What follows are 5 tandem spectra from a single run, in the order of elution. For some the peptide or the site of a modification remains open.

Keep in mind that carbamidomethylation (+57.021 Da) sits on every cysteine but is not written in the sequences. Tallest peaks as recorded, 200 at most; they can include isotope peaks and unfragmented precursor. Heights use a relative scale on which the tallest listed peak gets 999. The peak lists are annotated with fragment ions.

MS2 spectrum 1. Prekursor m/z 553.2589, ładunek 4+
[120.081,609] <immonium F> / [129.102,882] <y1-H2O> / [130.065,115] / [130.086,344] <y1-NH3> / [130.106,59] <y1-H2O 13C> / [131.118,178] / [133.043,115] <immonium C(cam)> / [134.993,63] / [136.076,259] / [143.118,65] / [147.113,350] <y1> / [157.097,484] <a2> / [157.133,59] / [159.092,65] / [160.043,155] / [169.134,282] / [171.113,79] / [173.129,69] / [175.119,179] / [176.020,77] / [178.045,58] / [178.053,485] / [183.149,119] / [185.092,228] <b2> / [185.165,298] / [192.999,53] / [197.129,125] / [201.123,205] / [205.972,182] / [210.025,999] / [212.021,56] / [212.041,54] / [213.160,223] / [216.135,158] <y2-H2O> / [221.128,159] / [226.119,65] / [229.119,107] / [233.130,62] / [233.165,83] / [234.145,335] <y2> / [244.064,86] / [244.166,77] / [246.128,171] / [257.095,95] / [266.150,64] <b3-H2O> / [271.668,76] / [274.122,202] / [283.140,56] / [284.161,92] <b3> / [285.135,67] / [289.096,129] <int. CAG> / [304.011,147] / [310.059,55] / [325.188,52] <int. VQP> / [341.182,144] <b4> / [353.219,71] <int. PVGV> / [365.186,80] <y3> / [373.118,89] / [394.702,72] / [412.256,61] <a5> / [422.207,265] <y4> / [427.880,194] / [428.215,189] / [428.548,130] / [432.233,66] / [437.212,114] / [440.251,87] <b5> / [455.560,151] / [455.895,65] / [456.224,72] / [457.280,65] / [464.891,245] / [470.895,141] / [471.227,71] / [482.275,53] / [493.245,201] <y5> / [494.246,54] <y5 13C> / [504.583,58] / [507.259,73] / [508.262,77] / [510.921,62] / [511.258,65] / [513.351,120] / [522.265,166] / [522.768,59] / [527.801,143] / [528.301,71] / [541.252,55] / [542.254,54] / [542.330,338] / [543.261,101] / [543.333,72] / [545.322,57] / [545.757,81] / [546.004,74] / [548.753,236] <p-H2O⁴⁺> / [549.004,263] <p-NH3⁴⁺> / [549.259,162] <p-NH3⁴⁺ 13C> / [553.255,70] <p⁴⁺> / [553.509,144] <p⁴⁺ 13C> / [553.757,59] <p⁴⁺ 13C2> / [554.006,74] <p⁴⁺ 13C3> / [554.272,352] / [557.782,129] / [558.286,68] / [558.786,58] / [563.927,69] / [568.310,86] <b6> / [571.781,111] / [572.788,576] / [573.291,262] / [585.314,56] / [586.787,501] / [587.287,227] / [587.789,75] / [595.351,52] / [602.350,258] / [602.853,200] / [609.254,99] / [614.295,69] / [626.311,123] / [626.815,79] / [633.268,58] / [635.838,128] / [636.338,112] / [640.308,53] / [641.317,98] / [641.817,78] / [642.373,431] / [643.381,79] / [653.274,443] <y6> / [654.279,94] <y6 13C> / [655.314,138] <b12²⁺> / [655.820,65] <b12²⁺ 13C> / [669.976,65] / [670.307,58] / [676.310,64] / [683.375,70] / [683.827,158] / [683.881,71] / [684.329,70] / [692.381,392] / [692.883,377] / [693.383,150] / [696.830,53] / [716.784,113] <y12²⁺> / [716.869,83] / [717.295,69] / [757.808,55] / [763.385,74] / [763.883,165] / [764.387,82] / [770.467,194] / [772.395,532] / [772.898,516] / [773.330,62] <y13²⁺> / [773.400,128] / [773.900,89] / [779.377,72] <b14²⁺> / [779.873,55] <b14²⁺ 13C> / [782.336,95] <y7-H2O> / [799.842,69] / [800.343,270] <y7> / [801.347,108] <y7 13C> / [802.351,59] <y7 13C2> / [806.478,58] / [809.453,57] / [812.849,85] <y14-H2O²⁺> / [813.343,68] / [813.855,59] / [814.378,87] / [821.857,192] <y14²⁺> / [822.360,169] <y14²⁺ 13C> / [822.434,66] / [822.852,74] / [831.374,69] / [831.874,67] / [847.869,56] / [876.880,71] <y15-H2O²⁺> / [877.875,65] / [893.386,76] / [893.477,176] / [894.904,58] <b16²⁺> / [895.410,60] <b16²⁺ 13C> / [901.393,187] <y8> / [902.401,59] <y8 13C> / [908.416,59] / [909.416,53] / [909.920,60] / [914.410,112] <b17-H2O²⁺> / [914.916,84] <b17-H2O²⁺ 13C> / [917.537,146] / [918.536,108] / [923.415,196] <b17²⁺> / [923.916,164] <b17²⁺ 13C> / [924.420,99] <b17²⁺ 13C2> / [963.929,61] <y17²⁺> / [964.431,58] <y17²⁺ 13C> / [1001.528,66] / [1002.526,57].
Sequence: SPVGVQPILNEHTFCAGMSK with a potassium ion in place of a proton (+37.956 Da) (unlocalised)
Certainty: fairly confident, 90%
Next best: none in contention
Source protein: Haptoglobin (HP, P00738) | Neutral mass: 2209.006 Da

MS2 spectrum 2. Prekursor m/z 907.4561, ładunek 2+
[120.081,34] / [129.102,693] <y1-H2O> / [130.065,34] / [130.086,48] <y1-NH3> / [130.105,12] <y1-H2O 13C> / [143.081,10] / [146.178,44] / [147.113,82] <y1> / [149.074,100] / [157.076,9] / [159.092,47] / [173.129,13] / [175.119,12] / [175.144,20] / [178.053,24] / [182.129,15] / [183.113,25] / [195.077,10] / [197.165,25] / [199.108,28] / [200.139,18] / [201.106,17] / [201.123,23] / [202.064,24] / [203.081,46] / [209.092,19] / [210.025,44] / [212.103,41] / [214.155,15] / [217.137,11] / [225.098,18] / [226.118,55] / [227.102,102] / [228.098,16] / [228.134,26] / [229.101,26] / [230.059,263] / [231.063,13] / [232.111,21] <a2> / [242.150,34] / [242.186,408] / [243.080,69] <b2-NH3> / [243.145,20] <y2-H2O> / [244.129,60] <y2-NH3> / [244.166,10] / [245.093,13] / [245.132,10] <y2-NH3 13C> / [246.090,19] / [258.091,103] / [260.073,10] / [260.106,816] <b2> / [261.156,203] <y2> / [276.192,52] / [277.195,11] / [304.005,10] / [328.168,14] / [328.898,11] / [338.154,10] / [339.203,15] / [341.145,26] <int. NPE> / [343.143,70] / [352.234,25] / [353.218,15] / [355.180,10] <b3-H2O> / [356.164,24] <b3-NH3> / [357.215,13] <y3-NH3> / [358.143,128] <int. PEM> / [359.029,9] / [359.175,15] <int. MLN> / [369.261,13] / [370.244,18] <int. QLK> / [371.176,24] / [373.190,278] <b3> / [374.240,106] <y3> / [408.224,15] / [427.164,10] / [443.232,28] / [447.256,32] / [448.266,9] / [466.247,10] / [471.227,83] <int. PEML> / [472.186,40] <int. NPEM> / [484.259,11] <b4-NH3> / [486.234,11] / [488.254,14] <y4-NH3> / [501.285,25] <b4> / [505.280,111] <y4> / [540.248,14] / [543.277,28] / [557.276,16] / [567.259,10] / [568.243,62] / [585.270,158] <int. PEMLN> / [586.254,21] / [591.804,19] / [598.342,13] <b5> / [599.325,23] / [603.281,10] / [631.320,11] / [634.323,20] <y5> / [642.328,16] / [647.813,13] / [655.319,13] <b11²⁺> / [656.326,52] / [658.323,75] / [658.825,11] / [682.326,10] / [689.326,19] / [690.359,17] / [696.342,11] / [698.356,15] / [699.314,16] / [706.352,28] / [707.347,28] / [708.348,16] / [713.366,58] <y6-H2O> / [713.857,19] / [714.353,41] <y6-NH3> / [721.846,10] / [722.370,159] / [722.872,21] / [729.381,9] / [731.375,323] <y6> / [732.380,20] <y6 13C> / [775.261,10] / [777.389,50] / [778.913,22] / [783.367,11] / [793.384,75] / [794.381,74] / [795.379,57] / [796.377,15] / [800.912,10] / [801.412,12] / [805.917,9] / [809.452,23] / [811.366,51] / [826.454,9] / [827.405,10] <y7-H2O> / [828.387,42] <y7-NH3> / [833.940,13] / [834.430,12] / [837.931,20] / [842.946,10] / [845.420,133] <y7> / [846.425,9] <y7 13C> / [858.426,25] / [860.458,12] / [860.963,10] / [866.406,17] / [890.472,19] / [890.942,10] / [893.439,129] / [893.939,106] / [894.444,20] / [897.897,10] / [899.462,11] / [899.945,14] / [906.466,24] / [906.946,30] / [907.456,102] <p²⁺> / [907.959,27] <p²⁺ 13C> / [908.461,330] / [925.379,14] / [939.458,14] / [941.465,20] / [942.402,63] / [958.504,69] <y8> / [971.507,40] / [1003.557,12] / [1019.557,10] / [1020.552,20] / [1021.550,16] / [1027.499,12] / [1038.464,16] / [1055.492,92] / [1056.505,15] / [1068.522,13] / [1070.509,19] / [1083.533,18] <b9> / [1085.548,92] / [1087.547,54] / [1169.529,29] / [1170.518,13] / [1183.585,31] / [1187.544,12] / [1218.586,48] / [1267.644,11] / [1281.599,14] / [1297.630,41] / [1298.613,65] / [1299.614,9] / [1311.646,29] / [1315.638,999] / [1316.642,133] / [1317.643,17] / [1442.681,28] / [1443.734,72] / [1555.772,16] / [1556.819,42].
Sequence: MQLKPM[Oxidation]E[Dehydrated]INPEMLNK
Certainty: tentative, 45%
Next best: none in contention
Neutral mass: 1812.898 Da

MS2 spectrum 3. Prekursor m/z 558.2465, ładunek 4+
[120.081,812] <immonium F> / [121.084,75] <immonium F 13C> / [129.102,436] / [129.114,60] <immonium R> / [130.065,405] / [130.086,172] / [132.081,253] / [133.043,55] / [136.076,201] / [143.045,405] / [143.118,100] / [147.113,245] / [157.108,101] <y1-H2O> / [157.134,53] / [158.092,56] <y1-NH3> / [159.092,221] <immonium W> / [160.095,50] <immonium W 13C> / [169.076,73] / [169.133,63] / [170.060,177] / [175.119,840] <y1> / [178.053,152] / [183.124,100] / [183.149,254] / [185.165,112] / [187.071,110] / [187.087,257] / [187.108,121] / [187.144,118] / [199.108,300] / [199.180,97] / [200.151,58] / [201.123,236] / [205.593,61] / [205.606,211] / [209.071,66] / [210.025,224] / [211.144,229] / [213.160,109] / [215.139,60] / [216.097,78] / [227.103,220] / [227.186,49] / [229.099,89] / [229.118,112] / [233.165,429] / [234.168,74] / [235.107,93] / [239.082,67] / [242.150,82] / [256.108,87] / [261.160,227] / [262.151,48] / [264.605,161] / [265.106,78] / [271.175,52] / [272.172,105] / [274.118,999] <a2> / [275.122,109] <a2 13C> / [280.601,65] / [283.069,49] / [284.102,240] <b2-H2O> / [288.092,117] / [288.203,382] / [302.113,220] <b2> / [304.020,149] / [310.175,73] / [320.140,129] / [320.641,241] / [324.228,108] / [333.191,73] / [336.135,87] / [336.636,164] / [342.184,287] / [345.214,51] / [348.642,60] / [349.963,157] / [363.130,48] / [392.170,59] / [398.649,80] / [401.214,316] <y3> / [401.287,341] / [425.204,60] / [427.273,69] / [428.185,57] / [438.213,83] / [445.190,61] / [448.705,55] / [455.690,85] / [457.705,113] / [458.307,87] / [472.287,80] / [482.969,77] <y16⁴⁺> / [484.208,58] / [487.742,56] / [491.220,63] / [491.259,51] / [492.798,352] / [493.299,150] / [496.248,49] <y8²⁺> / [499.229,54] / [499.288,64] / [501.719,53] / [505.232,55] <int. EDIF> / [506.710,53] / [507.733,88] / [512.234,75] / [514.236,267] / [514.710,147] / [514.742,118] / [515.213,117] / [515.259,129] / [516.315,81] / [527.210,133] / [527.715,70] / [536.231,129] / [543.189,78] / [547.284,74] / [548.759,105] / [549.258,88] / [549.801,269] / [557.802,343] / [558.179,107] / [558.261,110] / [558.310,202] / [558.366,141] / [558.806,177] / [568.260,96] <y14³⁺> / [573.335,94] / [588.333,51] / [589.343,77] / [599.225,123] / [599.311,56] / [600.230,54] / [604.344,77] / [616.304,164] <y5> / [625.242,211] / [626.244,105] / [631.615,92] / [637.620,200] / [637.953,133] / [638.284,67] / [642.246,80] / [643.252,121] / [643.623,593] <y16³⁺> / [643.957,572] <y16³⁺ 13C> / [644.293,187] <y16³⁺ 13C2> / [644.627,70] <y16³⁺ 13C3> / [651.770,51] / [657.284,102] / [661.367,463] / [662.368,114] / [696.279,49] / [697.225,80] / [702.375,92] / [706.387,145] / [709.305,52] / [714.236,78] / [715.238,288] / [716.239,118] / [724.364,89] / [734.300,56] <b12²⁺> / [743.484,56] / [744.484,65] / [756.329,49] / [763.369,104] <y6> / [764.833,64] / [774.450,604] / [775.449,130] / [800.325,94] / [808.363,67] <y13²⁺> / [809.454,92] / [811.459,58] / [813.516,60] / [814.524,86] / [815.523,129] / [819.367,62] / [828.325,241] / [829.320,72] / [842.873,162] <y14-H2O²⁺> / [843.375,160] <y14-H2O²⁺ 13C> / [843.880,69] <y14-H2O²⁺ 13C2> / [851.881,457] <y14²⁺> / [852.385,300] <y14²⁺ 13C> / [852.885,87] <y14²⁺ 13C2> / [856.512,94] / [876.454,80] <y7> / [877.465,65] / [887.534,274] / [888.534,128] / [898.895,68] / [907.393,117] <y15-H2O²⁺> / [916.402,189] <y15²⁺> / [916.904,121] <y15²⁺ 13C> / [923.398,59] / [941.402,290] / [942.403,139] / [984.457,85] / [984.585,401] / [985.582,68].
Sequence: DWPESSEKIEDIFSQPER with a calcium ion in place of two protons (+37.947 Da) (unlocalised)
Certainty: tentative, 40%
Next best: none in contention
Neutral mass: 2228.957 Da

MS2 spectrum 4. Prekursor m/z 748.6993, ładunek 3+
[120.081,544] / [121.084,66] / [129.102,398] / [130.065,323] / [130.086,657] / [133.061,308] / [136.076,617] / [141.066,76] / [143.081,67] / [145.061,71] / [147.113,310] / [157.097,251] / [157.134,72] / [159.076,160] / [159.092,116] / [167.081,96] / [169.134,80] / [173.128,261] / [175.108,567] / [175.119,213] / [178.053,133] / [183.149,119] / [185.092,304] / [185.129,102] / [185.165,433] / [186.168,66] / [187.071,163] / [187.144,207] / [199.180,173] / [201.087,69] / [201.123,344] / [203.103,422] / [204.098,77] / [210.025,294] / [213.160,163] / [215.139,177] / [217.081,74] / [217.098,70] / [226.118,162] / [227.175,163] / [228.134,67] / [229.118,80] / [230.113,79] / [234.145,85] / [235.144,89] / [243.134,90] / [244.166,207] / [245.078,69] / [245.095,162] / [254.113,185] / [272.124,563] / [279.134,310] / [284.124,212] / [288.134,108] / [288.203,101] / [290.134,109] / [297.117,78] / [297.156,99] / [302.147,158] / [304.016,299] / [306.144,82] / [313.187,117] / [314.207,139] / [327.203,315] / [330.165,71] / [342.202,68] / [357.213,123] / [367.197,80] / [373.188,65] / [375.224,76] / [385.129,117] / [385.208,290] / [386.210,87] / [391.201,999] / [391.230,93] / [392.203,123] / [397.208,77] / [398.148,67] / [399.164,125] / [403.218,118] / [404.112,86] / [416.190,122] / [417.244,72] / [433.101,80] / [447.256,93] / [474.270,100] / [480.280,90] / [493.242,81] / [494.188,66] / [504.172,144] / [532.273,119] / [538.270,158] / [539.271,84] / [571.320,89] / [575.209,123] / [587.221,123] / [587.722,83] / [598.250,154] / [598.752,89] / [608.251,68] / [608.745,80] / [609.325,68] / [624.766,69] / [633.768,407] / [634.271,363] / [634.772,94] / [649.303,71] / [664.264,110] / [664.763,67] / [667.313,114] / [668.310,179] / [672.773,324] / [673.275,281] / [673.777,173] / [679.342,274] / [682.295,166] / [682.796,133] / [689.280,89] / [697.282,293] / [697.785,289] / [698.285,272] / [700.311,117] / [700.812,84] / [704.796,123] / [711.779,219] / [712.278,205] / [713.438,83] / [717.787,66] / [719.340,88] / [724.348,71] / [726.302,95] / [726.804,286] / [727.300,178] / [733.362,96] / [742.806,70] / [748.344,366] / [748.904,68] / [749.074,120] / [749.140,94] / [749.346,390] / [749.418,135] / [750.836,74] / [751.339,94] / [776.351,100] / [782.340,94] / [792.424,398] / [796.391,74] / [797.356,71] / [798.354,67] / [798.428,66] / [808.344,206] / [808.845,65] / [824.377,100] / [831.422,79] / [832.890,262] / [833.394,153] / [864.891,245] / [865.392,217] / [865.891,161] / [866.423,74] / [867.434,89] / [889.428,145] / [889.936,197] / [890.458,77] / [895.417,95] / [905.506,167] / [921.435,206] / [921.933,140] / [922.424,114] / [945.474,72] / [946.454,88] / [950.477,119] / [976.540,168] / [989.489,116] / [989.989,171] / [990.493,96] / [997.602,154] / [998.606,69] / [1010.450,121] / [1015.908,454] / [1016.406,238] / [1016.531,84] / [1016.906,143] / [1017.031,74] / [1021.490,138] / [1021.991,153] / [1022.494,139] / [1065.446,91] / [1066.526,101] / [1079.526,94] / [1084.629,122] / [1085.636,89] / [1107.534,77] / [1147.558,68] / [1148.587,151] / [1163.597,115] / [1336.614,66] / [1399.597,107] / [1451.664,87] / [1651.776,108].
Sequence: no reliable match
Neutral mass: 2243.076 Da

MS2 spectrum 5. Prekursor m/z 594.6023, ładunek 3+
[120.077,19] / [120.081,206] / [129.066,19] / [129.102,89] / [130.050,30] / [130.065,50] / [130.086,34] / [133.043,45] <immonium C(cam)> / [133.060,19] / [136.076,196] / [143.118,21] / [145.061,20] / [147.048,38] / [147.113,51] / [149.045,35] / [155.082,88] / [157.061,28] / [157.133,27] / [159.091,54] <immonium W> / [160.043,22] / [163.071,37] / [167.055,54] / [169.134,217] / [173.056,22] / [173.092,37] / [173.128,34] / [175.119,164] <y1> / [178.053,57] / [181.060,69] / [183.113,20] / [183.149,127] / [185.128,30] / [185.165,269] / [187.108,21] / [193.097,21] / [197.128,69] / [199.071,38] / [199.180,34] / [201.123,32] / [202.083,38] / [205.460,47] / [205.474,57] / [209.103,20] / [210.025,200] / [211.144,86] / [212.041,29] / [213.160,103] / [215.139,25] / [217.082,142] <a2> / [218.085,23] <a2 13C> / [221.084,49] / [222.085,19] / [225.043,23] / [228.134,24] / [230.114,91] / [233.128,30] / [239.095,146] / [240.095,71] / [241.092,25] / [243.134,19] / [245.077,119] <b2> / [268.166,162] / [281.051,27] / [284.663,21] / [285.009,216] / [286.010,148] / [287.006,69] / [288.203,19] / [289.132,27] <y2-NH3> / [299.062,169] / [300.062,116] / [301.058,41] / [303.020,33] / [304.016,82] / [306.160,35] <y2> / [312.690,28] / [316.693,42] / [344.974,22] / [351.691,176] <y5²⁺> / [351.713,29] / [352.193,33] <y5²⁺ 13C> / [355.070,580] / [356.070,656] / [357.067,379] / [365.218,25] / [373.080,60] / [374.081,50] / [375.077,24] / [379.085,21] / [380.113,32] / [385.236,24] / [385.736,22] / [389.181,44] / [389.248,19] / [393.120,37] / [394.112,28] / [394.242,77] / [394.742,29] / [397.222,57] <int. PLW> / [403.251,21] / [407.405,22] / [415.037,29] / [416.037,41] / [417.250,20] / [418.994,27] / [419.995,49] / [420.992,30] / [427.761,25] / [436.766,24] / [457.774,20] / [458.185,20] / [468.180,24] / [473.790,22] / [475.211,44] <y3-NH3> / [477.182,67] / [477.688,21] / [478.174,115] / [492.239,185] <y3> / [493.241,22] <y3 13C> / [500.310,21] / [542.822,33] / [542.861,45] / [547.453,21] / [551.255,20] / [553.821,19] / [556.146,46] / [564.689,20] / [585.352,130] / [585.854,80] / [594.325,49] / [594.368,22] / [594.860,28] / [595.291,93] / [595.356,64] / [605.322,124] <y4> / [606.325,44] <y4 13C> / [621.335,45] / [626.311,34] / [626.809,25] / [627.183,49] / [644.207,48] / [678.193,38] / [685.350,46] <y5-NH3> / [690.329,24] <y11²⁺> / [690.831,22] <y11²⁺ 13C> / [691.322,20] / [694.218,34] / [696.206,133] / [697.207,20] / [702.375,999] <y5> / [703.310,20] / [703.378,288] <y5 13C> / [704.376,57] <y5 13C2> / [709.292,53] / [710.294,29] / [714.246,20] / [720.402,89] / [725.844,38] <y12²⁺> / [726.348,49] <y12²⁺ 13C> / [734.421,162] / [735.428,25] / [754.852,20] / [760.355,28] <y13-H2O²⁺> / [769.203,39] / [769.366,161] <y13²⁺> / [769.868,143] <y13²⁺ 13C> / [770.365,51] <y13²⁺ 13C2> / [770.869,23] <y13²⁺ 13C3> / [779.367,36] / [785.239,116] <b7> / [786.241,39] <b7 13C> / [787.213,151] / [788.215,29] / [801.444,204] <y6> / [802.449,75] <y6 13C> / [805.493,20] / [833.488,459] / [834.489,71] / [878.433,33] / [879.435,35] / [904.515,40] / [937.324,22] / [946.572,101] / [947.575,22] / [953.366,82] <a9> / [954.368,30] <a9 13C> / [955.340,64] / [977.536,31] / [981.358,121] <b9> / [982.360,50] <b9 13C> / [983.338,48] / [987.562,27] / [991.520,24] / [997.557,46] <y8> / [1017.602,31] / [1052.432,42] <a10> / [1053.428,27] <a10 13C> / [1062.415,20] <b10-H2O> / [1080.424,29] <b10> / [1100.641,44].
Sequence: DESAEACPVVPLWMR plus a sodium ion in place of a proton (+21.982 Da), site not determined
Certainty: fairly confident, 90%
Next best: none in contention
Source protein: NACHT, LRR and PYD domains-containing protein 5 (NLRP5, P59047) | Neutral mass: 1780.785 Da

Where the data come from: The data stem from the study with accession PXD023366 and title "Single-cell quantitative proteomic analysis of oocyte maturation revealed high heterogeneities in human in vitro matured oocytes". The biological material was derived from Homo sapiens. Single-cell label-free proteomics compared human oocytes at the germinal vesicle (immature) stage with metaphase II oocytes matured in vitro or in vivo, to describe protein changes during maturation and heterogeneity of in vitro matured oocytes. Several oocytes were often taken from the same donor. Conditions of this sample: material: oocyte (single cell); time: metaphase II; treatment: in vivo maturation. Proteins were digested with trypsin. Fragmentation: HCD; instrument: Q Exactive HF.